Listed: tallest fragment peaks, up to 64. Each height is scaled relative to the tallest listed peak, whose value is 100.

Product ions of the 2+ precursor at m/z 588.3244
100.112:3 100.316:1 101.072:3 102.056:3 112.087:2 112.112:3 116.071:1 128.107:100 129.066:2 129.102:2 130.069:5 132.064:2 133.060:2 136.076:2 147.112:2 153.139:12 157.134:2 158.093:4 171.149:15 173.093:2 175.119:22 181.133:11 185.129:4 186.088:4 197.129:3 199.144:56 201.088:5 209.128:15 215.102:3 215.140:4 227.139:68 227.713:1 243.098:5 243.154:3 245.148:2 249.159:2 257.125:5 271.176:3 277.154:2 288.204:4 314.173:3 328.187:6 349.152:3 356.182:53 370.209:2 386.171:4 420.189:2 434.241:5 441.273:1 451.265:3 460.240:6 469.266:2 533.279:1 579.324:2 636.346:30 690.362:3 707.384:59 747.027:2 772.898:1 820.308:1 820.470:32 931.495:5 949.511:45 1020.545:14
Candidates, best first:
1. (ac)-IAEIAGQYLR (prob. 0.70)
2. (ac)-LAEIAGQYLR (prob. 0.20)
Measured neutral mass: 1174.634 Da
Explained peaks (top candidate):
mz,ion
175.12,y1
288.20,y2
451.27,y3
579.32,y4
636.35,y5
707.38,y6
820.47,y7
949.51,y8
1020.55,y9
227.14,b2
356.18,b3
469.27,b4
158.09,y1-17
271.18,y2-17
434.24,y3-17
690.36,y6-17
931.50,y8-18
209.13,b2-18
128.11,a1
199.14,a2
328.19,a3
441.27,a4
129.07,int. AG
157.13,int. IA-28
173.09,int. AE-28
185.13,int. IA
186.09,int. GQ
201.09,int. AE
249.16,int. YL-28
257.13,int. AGQ
277.15,int. YL
314.17,int. AEI
349.15,int. GQY
370.21,int. IAGQ
420.19,int. AGQY
101.07,immonium Q
102.06,immonium E
112.09,immonium R-17
136.08,immonium Y

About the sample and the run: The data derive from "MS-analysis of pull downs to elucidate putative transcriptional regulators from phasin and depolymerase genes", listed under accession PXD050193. The biological material was derived from Cupriavidus necator H16. Recorded for this sample: strain: Re2058/pCB113 (derived from H16); material: promoter pull-down eluate from crude protein extract; medium: mineral salts medium with canola oil and urea; treatment: promoter DNA pull-down. Enzyme: trypsin. The measurements were made on Q Exactive HF. The software merged each recognised isotope cluster into one peak at charge 1.